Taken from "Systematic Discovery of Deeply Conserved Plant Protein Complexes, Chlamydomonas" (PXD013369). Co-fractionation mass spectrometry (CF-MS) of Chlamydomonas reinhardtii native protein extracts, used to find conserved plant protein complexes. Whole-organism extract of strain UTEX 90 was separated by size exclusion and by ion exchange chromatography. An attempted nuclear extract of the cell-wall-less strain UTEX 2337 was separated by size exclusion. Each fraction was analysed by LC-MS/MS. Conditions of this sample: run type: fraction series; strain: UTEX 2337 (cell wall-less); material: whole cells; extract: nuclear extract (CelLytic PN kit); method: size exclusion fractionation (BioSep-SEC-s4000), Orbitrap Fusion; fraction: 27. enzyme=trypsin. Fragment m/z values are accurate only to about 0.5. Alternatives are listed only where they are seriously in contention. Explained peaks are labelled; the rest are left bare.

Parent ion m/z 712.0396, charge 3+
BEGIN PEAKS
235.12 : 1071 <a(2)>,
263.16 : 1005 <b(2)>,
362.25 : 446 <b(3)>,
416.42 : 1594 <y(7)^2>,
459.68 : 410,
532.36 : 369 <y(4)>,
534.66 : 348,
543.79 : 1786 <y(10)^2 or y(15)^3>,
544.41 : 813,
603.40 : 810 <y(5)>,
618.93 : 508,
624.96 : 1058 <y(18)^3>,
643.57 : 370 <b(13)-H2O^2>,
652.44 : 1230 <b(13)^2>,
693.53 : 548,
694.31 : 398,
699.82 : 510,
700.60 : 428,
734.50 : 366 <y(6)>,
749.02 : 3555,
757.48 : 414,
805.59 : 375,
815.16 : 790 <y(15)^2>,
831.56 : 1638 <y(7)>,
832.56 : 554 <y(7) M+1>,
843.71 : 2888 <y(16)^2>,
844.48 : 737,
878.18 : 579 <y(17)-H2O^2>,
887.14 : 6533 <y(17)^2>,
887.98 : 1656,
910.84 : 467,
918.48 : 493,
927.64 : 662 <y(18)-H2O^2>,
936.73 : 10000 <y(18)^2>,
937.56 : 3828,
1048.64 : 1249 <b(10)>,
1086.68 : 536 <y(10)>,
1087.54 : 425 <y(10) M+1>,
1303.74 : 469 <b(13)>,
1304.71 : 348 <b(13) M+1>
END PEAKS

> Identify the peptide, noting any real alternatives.
  YVVSGDDAKLPASPMAIMLR: 99%

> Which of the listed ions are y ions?
y4, y5, y6, y7, y10, y15, y16, y17 and y18.

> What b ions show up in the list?
b2, b3, b10 and b13.

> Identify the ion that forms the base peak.
m/z 936.73 is assigned as y(18)^2, that is, the last 18 residues (VSGDDAKLPASPMAIMLR), charge 2+.